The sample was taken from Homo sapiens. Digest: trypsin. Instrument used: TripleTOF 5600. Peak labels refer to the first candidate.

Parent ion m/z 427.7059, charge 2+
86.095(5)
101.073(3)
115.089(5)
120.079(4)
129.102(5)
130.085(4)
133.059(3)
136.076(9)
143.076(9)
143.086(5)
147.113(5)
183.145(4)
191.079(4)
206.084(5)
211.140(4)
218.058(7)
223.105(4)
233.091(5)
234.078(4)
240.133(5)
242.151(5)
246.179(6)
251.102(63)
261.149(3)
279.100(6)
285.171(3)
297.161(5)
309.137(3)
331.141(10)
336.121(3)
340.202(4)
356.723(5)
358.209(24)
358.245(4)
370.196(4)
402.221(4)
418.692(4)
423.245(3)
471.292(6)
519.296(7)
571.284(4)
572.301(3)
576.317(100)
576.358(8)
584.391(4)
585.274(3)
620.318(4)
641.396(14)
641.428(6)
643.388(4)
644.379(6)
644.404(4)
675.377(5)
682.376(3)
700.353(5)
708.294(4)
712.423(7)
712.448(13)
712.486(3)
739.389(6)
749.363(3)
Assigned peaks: 86.10 [imm. L/I]; 129.10 [y(1)-H2O]; 130.09 [y(1)-NH3]; 136.08 [imm. Y]; 147.11 [y(1)]; 218.06 [internal GC(cam)]; 246.18 [y(2)]; 251.10 [a(2)]; 279.10 [b(2)]; 331.14 [internal GC(cam)I]; 336.12 [b(3)]; 370.20 [y(6)(2+)]; 519.30 [y(4)]; 576.32 [y(5)]; 708.29 [b(6)]; 739.39 [y(6)]
Candidate sequences:
1) DYGC(cam)IVK, strong
Modifications: carbamidomethylation on C4 | Chemical formula: C37H59N9O12S | Calculated mass: 853.4004 Da | Mass error: -3.7 ppm | Intensity explained: 51% | Bond coverage: 5 of 6 | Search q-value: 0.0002 | Protein match: Protein RRP5 homolog (PDCD11, Q14690) | Location: 554-560 | Order taken from the database: C4-I5